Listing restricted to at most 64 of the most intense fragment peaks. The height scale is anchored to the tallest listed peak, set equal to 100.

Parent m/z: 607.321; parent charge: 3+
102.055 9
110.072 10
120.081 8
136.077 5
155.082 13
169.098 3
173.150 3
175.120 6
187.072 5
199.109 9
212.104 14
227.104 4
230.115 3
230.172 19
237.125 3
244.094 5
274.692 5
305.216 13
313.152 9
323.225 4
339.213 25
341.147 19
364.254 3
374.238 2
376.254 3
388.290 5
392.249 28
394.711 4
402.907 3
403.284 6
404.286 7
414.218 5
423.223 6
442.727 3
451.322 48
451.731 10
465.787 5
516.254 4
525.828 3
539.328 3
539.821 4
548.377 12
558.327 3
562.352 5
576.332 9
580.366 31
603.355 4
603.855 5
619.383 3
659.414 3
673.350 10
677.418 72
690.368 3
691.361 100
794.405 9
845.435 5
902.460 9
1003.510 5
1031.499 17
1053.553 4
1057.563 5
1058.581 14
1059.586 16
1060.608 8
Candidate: (+304.21)-SDGVMGEYEPK(+304.21), 90%
Modified residues: a TMTpro tag on the N-terminus and a TMTpro tag on K11 | Calculated mass: 1818.9319 Da | Bonds covered: 5 of 10 | Observed mass: 1818.941 Da | Order taken from the database: D2-M5, G6-Y8
Marked peaks:
102.055 9 immonium E
110.072 10 unassigned
120.081 8 unassigned
136.077 5 immonium Y
155.082 13 unassigned
169.098 3 unassigned
173.150 3 unassigned
175.120 6 unassigned
187.072 5 unassigned
199.109 9 unassigned
212.104 14 unassigned
227.104 4 unassigned
230.115 3 unassigned
230.172 19 unassigned
237.125 3 unassigned
244.094 5 unassigned
274.692 5 y2^2
305.216 13 tag ion
313.152 9 unassigned
323.225 4 unassigned
339.213 25 y3^2
341.147 19 unassigned
364.254 3 a1
374.238 2 unassigned
376.254 3 unassigned
388.290 5 unassigned
392.249 28 b1
394.711 4 unassigned
402.907 3 unassigned
403.284 6 unassigned
404.286 7 unassigned
414.218 5 unassigned
423.223 6 unassigned
442.727 3 unassigned
451.322 48 y1
451.731 10 unassigned
465.787 5 unassigned
516.254 4 unassigned
525.828 3 unassigned
539.328 3 unassigned
539.821 4 unassigned
548.377 12 y2
558.327 3 unassigned
562.352 5 unassigned
576.332 9 unassigned
580.366 31 unassigned
603.355 4 unassigned
603.855 5 unassigned
619.383 3 unassigned
659.414 3 y3-H2O
673.350 10 unassigned
677.418 72 y3
690.368 3 unassigned
691.361 100 unassigned
794.405 9 b5
845.435 5 unassigned
902.460 9 unassigned
1003.510 5 unassigned
1031.499 17 unassigned
1053.553 4 unassigned
1057.563 5 unassigned
1058.581 14 unassigned
1059.586 16 unassigned
1060.608 8 unassigned

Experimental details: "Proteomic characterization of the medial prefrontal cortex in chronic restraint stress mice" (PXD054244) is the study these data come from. The sample originates from Mus musculus. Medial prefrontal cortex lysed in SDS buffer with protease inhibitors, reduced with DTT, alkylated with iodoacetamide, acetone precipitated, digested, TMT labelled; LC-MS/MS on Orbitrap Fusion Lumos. Sample conditions: material: medial prefrontal cortex. Protease for the digest: trypsin. MS instrument: Orbitrap Fusion Lumos.